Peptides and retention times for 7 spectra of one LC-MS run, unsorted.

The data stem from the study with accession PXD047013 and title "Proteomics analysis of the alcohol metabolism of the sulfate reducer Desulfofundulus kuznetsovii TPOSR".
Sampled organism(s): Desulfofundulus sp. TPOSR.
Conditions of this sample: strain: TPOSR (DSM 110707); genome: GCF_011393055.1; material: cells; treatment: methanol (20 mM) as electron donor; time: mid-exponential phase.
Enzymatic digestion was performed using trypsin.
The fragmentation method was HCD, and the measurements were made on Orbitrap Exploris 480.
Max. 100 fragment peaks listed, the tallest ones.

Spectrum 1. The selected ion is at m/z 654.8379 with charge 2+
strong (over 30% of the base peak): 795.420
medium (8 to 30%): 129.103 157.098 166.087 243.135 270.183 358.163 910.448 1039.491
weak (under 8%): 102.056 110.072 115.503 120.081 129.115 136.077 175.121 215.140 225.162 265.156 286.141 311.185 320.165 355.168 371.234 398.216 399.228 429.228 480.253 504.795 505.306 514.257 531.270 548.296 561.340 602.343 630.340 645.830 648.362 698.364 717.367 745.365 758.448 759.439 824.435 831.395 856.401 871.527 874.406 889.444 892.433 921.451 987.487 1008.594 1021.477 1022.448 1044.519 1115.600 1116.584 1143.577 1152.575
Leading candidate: GVLEDPGRYGVF, probability 0.99
Fragment matches: 102.06 imm. E; 120.08 imm. F; 129.10 a2+; 129.12 imm. R; 136.08 imm. Y; 157.10 b2+; 166.09 y1+; 215.14 internal LE-CO; 243.14 internal LE; 265.16 y2+; 270.18 b3+; 311.19 internal PGR; 320.17 internal YGV; 358.16 internal LED; 371.23 a4+; 398.22 y7++; 399.23 b4+; 514.26 b5+; 531.27 internal PGRYG; 630.34 internal PGRYGV; 645.83 precursor-H2O++; 698.36 y6+; 795.42 y7+; 824.44 b8+; 892.43 y8-H2O+; 910.45 y8+; 987.49 b9+; 1021.48 y9-H2O+; 1039.49 y9+; 1044.52 b10+; 1143.58 b11+; 1152.58 y10+
Recorded at 33.1 min

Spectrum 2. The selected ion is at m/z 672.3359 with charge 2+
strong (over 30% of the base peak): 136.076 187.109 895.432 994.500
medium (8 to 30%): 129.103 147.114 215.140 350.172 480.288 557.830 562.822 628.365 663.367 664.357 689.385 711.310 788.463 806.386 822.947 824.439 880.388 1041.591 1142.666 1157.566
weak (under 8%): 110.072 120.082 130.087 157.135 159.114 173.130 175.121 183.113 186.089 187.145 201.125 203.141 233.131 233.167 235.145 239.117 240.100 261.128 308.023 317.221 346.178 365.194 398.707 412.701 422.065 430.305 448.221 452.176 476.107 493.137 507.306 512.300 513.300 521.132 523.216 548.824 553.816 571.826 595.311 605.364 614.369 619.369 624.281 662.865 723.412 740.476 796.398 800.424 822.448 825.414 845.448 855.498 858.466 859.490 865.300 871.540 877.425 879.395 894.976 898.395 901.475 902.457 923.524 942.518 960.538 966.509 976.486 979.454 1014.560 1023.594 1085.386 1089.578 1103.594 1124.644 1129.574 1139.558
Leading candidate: AGVHSGDSIAVYPA, probability 0.99
Fragment matches: 110.07 imm. H; 136.08 imm. Y; 187.11 y2+; 350.17 y3+; 365.19 b4+; 412.70 b9++; 448.22 b10++; 624.28 b7+; 711.31 b8+; 806.39 b9-H2O+; 877.43 b10-H2O+; 895.43 b10+; 966.51 a11+; 976.49 b11-H2O+; 994.50 b11+; 1129.57 a12+; 1139.56 b12-H2O+; 1157.57 b12+
Recorded at 21.6 min

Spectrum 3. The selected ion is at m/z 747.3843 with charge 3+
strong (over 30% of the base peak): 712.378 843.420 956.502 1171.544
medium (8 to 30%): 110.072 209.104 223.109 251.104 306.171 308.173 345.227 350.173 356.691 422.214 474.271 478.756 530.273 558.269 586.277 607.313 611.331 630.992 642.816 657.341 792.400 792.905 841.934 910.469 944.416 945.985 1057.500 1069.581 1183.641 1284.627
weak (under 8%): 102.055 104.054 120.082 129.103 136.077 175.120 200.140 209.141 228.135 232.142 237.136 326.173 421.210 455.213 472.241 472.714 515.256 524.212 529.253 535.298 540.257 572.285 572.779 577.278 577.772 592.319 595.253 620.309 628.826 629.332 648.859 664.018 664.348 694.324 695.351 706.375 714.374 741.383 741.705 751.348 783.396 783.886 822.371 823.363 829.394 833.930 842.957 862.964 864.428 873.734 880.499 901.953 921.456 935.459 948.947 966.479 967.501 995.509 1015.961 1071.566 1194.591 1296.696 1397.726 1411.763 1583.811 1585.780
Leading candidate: SYVAHVGDDINLIMTHELGR, probability 0.99
Fragment matches: 102.06 imm. E; 104.05 imm. M; 110.07 imm. H; 136.08 imm. Y; 175.12 y1+; 200.14 internal IN-CO; 209.10 internal AH; 209.14 internal HV-CO; 223.11 a2+; 228.14 internal IN; 232.14 y2+; 237.14 internal HV; 251.10 b2+; 306.17 y5++; 308.17 internal VAH; 345.23 y3+; 350.17 b3+; 356.69 y6++; 421.21 b4+; 422.21 y7++; 472.71 b9++; 474.27 y4+; 478.76 y8++; 529.25 b10++; 530.27 a5+; 535.30 y9++; 540.26 b5-H2O+; 558.27 b5+; 577.28 b11-H2O++; 586.28 b11++; 592.32 y10++; 611.33 y5+; 630.99 y17+++; 642.82 b12++; 648.86 y11++; 657.34 b6+; 664.02 y18+++; 664.35 y18+++ M+1; 695.35 y6-NH3+; 706.38 y12++; 712.38 y6+; 741.38 precursor-H2O+++; 741.71 precursor-NH3+++; 783.40 y14-H2O++; 783.89 y14-NH3++; 792.40 y14++; 792.91 y14++ M+1; 829.39 b8+; 841.93 y15++; 843.42 y7+; 901.95 y16-NH3++; 910.47 y16++; 944.42 b9+; 945.99 y17++; 956.50 y8+; 995.51 y18++; 1057.50 b10+; 1069.58 y9+; 1171.54 b11+; 1183.64 y10+; 1284.63 b12+; 1397.73 b13+; 1583.81 y14+
Recorded at 35.9 min

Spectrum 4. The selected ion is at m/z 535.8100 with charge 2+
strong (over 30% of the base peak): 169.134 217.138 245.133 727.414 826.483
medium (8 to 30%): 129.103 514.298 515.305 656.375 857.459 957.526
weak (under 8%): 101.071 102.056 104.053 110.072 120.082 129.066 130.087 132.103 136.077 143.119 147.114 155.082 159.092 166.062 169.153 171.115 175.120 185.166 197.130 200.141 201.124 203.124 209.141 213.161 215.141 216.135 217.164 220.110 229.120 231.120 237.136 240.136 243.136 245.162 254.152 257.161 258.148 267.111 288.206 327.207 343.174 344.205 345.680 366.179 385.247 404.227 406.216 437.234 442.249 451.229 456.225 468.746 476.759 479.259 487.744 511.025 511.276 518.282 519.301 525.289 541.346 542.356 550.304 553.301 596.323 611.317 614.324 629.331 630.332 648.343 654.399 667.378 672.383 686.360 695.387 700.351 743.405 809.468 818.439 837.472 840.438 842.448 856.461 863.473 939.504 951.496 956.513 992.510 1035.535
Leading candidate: LMVADRPGVL, probability 0.99
Fragment matches: 104.05 imm. M; 132.10 y1+; 143.12 internal VA-CO; 155.08 internal PG; 171.12 internal VA; 213.16 y2-H2O+; 217.14 a2+; 245.13 b2+; 254.15 internal PGV; 343.17 internal ADR; 344.21 b3+; 385.25 y4+; 479.26 y9++; 541.35 y5+; 656.38 y6+; 686.36 b6+; 727.41 y7+; 826.48 y8+; 840.44 b8+; 939.50 b9+; 957.53 y9+
Recorded at 26.2 min

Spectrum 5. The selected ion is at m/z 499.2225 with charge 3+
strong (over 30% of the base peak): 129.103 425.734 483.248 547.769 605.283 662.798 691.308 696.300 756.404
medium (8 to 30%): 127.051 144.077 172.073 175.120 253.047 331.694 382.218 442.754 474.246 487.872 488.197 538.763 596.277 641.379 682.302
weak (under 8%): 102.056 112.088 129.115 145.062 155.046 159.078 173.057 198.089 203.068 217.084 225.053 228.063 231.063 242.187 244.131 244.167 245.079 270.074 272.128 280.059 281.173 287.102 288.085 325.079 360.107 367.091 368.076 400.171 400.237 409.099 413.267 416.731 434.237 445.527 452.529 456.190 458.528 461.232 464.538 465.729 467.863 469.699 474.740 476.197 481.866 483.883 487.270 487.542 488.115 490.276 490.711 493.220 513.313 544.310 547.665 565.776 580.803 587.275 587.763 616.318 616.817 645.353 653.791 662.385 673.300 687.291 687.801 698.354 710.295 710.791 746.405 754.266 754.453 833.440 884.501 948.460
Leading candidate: NGDDEDSTTMVRR, probability 0.99
Fragment matches: 102.06 imm. E; 112.09 imm. R-NH3; 129.12 imm. R; 144.08 a2+; 145.06 internal GD-CO; 155.05 b2-NH3+; 172.07 b2+; 173.06 internal GD; 175.12 y1+; 203.07 internal DS; 217.08 internal DE-CO; 231.06 internal DD; 245.08 internal DE; 270.07 b3-NH3+; 281.17 y4++; 287.10 b3+; 288.09 internal GDD; 331.69 y5++; 360.11 internal DDE; 382.22 y6++; 413.27 y3-NH3+; 416.73 y7-H2O++; 425.73 y7++; 474.25 y8-H2O++; 474.74 y8-NH3++; 483.25 y8++; 493.22 precursor-H2O+++; 538.76 y9-H2O++; 544.31 y4-NH3+; 547.77 y9++; 596.28 y10-H2O++; 605.28 y10++; 645.35 y5-NH3+; 653.79 y11-H2O++; 662.39 y5+; 662.80 y11++; 682.30 y12-H2O++; 691.31 y12++; 746.41 y6-NH3+; 833.44 y7-NH3+; 948.46 y8-NH3+
Recorded at 9.6 min

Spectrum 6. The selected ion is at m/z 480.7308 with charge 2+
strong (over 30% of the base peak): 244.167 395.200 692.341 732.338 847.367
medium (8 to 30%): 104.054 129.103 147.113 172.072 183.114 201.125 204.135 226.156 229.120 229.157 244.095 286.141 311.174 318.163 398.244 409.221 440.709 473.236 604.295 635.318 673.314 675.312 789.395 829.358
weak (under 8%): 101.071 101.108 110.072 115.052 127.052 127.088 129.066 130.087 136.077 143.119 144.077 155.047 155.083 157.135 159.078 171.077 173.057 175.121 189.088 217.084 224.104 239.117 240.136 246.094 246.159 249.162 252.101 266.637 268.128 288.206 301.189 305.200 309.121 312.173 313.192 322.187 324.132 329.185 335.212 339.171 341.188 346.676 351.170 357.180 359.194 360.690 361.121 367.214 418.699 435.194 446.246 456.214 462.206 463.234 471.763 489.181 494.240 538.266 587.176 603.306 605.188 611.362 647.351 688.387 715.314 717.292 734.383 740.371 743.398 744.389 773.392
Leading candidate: LDGAMNDPK, probability 0.99
Fragment matches: 101.07 internal GA-CO; 101.11 imm. K; 104.05 imm. M; 129.07 internal GA; 129.10 y1-H2O+; 130.09 y1-NH3+; 147.11 y1+; 173.06 internal DG; 201.13 a2+; 226.16 y2-H2O+; 229.12 b2+; 244.10 internal DGA; 244.17 y2+; 246.09 internal MN; 268.13 b3-H2O+; 286.14 b3+; 329.19 a4+; 339.17 b4-H2O+; 341.19 y3-H2O+; 357.18 b4+; 359.19 y3+; 361.12 internal MND; 456.21 y4-NH3+; 473.24 y4+; 675.31 y6+; 715.31 y7-NH3+; 717.29 b7+; 732.34 y7+; 829.36 y8-H2O+; 847.37 y8+
Recorded at 10.1 min

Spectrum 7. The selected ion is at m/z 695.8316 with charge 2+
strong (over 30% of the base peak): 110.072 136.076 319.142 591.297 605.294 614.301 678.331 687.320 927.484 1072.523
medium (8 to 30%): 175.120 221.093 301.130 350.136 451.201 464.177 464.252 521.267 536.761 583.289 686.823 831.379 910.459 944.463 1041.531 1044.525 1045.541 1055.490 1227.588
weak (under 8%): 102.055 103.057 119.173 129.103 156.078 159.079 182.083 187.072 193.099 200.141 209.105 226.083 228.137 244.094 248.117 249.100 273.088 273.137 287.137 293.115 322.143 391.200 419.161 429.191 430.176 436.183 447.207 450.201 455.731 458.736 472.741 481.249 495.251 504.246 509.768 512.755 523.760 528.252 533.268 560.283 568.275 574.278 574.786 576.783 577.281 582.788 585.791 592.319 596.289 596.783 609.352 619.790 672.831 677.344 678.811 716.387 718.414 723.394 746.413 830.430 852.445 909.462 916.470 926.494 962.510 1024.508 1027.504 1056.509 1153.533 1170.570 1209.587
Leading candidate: YGENPNRLQHY, probability 0.99
Fragment matches: 102.06 imm. E; 110.07 imm. H; 136.08 imm. Y; 182.08 y1+; 187.07 internal GE; 193.10 a2+; 221.09 b2+; 226.08 internal EN-H2O; 244.09 internal EN; 301.13 y2-H2O+; 319.14 y2+; 322.14 a3+; 350.14 b3+; 429.19 y3-H2O+; 430.18 y3-NH3+; 436.18 a4+; 455.73 y7-NH3++; 464.18 b4+; 512.76 y8-NH3++; 521.27 y8++; 528.25 b9-NH3++; 536.76 b9++; 560.28 y4+; 576.78 y9-H2O++; 577.28 y9-NH3++; 585.79 y9++; 596.29 b10-H2O++; 596.78 b10-NH3++; 605.29 b10++; 609.35 internal PNRLQ; 614.30 y10++; 686.82 precursor-H2O++; 687.32 precursor-NH3++; 716.39 y5+; 746.41 internal PNRLQH; 830.43 y6+; 831.38 b7+; 910.46 y7-NH3+; 916.47 a8+; 927.48 y7+; 944.46 b8+; 1024.51 y8-NH3+; 1041.53 y8+; 1044.53 a9+; 1055.49 b9-NH3+; 1072.52 b9+; 1153.53 y9-NH3+; 1170.57 y9+; 1209.59 b10+; 1227.59 y10+
Recorded at 13.6 min